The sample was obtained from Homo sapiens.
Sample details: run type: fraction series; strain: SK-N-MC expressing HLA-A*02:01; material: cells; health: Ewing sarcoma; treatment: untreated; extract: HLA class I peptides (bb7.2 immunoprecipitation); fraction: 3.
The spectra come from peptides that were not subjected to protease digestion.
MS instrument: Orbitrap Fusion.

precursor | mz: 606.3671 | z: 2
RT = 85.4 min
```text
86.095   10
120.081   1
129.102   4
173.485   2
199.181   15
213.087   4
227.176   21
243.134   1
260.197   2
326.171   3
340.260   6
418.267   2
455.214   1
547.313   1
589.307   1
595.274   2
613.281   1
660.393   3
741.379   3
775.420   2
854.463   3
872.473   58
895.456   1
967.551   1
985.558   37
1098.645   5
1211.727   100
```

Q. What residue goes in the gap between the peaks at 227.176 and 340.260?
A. The spacing of 113.084 matches leucine or isoleucine (L/I), whose residue mass is 113.084.

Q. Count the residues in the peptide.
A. It has 11 residues.

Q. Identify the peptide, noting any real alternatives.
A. ILLPDLEGTKL [almost certain, 99%]

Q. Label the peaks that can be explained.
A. 1211.727 precursor; 872.473 y8; 985.558 y9; 227.176 b2; 199.181 a2; 86.095 Imm-L/I; 340.260 b3; 1098.645 y10; 213.087 internal PD; 326.171 internal LPD; 854.463 y8-H2O; 660.393 y6; 418.267 y4; 260.197 y2; 775.420 y7; 967.551 y9-H2O; 243.134 internal LE; 455.214 internal PDLE; 613.281 internal PDLEGT; 547.313 y5

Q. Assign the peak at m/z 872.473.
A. The ion y8 gives the peak at m/z 872.473; it corresponds to the last 8 residues (PDLEGTKL), charge 1+.

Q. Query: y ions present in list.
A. y2, y4, y5, y6, y7, y8, y9 and y10.

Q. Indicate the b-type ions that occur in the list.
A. b2 and b3.

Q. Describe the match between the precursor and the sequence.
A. The expected m/z is 606.3659, making the error +1.9 ppm.